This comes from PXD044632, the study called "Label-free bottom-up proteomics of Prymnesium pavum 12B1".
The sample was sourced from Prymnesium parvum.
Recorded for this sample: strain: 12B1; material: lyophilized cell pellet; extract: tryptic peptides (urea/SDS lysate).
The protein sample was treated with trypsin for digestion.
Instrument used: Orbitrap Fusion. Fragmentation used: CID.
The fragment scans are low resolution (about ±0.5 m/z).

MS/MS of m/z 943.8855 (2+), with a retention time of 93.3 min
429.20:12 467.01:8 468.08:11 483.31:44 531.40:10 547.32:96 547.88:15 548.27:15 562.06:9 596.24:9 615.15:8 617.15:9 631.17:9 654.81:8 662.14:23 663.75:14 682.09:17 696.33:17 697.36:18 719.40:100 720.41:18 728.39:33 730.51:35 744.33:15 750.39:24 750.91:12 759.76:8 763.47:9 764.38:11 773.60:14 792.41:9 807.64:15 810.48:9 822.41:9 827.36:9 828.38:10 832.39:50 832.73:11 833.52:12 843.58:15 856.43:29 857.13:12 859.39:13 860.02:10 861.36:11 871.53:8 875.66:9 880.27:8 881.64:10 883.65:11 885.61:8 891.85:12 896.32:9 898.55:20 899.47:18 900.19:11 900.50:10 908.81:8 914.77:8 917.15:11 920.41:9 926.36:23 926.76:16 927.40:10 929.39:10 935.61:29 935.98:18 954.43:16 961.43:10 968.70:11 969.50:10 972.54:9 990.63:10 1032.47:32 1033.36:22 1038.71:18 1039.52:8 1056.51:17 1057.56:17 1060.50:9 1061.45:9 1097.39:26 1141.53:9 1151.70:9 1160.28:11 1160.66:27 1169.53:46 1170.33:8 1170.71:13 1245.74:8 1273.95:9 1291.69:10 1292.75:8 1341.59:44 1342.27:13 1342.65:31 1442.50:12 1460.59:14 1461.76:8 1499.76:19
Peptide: GALWSEDTEAMTEC[Carbamidomethyl]MR [90%]
Modifications: carbamidomethylation on C14 | Elemental formula: C76H119N21O29S3 | Monoisotopic mass: 1885.7645 Da | Backbone bonds with an ion: 4 of 15 | Source protein: 3-phosphoshikimate 1-carboxyvinyltransferase (AB1Y20_014174, A0AB34IFH5) | Location: 54-69 | Organism: Prymnesium parvum | Order taken from the database: G1-W4, S5-E9, T12-R16
Peak identities:
ion	m/z
y5	696.33
y12(2+)	730.51
y6	827.36
y7	898.55
b10	1060.50